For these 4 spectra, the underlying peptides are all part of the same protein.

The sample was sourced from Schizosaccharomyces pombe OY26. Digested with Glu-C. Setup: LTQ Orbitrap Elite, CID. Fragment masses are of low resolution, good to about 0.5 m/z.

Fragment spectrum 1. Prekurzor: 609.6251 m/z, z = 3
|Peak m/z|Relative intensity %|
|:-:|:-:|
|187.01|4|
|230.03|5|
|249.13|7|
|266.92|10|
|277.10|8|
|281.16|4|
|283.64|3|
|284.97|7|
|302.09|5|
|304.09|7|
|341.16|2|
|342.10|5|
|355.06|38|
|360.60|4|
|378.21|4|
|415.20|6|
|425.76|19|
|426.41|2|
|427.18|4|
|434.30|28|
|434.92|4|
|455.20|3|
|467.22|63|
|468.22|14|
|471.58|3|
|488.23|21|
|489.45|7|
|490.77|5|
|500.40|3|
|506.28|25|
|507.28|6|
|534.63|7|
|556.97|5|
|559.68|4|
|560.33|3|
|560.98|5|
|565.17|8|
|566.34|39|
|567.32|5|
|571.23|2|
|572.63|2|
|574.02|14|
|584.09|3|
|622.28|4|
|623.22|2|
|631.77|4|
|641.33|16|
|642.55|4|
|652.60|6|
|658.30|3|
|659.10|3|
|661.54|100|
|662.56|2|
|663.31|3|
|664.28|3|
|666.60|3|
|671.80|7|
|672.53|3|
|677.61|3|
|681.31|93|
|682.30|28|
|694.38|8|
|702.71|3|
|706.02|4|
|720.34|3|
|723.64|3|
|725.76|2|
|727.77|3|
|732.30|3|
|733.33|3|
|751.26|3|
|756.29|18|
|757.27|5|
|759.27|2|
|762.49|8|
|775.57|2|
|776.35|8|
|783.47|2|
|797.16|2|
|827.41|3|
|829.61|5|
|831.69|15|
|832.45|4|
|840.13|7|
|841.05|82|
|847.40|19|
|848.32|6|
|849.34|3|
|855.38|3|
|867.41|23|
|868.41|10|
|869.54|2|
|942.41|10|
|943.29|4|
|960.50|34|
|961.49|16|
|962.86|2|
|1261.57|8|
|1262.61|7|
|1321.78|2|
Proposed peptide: LYTQPEDIWDVYRE - 99%
Ions assigned: 304.09 (y2+); 467.22 (y3+); 566.34 (y4+); 681.31 (y5+); 867.41 (y6+); 434.30 (y6++); 490.77 (y7++); 661.54 (y10++); 776.35 (y12++); 277.10 (b2+); 378.21 (b3+); 506.28 (b4+); 732.30 (b6+); 847.40 (b7+); 960.50 (b8+); 574.02 (b9++); 1261.57 (b10+); 663.31 (y5-H2O+); 664.28 (y5-NH3+); 488.23 (b4-H2O+); 942.41 (b8-H2O+); 831.69 (b13-H2O++); 249.13 (a2+); 468.22 (y3+ 13C); 507.28 (b4+ 13C); 567.32 (y4+ 13C); 682.30 (y5+ 13C); 848.32 (b7+ 13C); 868.41 (y6+ 13C); 943.29 (b8-H2O+ 13C); 961.49 (b8+ 13C); 1262.61 (b10+ 13C)

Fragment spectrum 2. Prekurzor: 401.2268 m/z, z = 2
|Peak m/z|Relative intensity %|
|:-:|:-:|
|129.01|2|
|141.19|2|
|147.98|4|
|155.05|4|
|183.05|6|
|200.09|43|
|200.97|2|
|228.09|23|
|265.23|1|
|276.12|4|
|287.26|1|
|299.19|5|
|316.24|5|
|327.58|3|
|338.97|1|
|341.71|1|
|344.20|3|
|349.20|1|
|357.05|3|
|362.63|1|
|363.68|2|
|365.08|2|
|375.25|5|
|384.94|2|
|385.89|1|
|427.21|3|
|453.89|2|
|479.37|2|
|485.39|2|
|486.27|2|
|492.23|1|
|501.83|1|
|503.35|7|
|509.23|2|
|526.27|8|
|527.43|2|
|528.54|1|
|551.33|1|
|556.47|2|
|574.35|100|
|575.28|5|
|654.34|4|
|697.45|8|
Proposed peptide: NIAQVKE - 99%
Ions assigned: 147.98 (y1+); 276.12 (y2+); 375.25 (y3+); 503.35 (y4+); 574.35 (y5+); 344.20 (y6++); 228.09 (b2+); 299.19 (b3+); 427.21 (b4+); 526.27 (b5+); 654.34 (b6+); 509.23 (b5-NH3+); 200.09 (a2+); 527.43 (b5+ 13C); 575.28 (y5+ 13C)

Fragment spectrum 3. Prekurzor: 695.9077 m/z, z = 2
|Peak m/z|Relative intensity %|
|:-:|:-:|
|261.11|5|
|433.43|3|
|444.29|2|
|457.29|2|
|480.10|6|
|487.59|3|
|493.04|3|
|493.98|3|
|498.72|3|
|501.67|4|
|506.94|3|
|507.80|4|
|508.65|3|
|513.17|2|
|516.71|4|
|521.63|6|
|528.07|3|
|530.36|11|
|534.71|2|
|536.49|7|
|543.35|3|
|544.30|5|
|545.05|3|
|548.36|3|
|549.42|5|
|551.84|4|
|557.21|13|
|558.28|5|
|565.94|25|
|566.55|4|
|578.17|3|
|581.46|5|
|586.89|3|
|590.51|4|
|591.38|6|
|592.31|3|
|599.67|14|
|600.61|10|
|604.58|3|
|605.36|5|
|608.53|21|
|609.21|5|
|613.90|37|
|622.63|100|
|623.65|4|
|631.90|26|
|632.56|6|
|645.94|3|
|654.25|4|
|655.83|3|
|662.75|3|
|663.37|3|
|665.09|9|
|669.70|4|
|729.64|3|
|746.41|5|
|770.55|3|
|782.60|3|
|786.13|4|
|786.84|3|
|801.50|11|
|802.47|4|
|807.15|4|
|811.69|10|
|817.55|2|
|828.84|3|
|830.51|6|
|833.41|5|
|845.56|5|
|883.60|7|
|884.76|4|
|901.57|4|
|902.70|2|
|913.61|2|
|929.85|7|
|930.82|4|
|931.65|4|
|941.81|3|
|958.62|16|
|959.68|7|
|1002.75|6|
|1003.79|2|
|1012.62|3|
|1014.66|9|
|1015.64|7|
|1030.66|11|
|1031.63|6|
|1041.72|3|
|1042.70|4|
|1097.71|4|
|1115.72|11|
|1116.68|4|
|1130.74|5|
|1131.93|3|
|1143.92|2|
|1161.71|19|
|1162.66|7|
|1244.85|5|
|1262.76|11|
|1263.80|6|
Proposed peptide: KTMTKRVLTALE - 99%
Ions assigned: 261.11 (y2+); 801.50 (y7+); 1030.66 (y9+); 1161.71 (y10+); 1262.76 (y11+); 631.90 (y11++); 590.51 (b5+); 746.41 (b6+); 845.56 (b7+); 958.62 (b8+); 530.36 (b9++); 1130.74 (b10+); 565.94 (b10++); 622.63 (b11++); 1012.62 (y9-H2O+); 444.29 (b4-H2O+); 1041.72 (b9-H2O+); 1042.70 (b9-NH3+); 802.47 (y7+ 13C); 959.68 (b8+ 13C); 1131.93 (b10+ 13C); 1162.66 (y10+ 13C); 1263.80 (y11+ 13C)

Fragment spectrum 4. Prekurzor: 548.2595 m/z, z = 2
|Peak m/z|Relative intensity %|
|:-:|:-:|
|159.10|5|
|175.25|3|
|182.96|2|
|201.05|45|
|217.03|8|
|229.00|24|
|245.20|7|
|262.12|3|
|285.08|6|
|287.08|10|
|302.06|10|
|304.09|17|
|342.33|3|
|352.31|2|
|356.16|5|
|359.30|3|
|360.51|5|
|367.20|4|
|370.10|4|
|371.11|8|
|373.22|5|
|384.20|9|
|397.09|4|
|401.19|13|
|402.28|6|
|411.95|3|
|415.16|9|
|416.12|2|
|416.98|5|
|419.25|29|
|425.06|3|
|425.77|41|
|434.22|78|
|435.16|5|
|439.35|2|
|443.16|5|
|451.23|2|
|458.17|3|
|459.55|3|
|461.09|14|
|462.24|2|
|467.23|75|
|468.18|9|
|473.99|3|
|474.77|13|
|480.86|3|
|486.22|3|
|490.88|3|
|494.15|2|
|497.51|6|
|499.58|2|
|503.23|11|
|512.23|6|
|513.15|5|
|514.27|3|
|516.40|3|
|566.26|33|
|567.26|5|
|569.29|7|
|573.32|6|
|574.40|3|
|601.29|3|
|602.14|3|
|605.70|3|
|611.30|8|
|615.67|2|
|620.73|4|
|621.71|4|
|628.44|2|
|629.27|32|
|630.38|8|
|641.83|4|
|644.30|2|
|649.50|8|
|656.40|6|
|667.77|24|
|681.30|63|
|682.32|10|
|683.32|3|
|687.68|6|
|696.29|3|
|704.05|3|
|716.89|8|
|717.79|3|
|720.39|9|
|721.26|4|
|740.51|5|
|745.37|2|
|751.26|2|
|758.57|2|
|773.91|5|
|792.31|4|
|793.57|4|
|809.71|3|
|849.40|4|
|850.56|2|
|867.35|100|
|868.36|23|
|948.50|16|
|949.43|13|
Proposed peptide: DIWDVYRE - 99%
Ions assigned: 304.09 (y2+); 467.23 (y3+); 566.26 (y4+); 681.30 (y5+); 867.35 (y6+); 434.22 (y6++); 229.00 (b2+); 415.16 (b3+); 629.27 (b5+); 792.31 (b6+); 948.50 (b7+); 474.77 (b7++); 287.08 (y2-NH3+); 849.40 (y6-H2O+); 397.09 (b3-H2O+); 512.23 (b4-H2O+); 611.30 (b5-H2O+); 201.05 (a2+); 159.10 (immonium W); 416.12 (b3+ 13C); 468.18 (y3+ 13C); 567.26 (y4+ 13C); 630.38 (b5+ 13C); 682.32 (y5+ 13C); 850.56 (y6-H2O+ 13C); 868.36 (y6+ 13C)

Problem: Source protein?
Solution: Fructose-bisphosphate aldolase (fba1, P36580).

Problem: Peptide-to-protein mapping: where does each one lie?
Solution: NIAQVKE (152-158), LYTQPEDIWDVYRE (194-207), DIWDVYRE (200-207), KTMTKRVLTALE (339-350).

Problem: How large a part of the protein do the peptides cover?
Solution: 33 of its 358 residues (9%).